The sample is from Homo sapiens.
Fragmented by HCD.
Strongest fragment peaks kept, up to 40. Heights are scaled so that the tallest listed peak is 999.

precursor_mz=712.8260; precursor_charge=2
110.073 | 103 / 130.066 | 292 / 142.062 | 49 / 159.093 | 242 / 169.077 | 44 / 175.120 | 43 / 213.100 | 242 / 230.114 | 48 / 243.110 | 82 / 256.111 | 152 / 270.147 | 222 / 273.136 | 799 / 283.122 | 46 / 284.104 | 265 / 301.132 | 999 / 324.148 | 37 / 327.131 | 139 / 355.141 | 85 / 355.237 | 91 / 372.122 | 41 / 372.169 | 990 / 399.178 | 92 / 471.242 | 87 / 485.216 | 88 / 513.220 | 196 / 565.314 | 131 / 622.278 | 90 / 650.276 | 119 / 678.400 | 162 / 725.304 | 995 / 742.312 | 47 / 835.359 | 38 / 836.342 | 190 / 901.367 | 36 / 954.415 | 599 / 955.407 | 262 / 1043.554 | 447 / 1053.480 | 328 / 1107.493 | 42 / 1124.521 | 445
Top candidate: NWAVTQPDNWHG (99%)
Modifications: none; Calculated monoisotopic mass: 1423.6269 Da; Mass error: +7.4 ppm; Cleavages seen: 7 of 11; Organism: Homo sapiens; Precursor neutral mass: 1423.637 Da; Order not shown by the fragments: N1-W2, T5-Q6, P7-D8, H11-G12
Peaks accounted for: 213.10 [y2], 399.18 [y3], 513.22 [y4], 725.30 [y6], 954.42 [y8], 1053.48 [y9], 1124.52 [y10], 301.13 [b2], 372.17 [b3], 471.24 [b4], 835.36 [y7-H2O], 836.34 [y7-NH3], 1107.49 [y10-NH3], 283.12 [b2-H2O], 284.10 [b2-NH3], 355.14 [b3-NH3], 273.14 [a2], 230.11 [internal TQ], 324.15 [internal WH], 327.13 [internal PDN], 650.28 [internal PDNWH], 110.07 [immonium H], 159.09 [immonium W]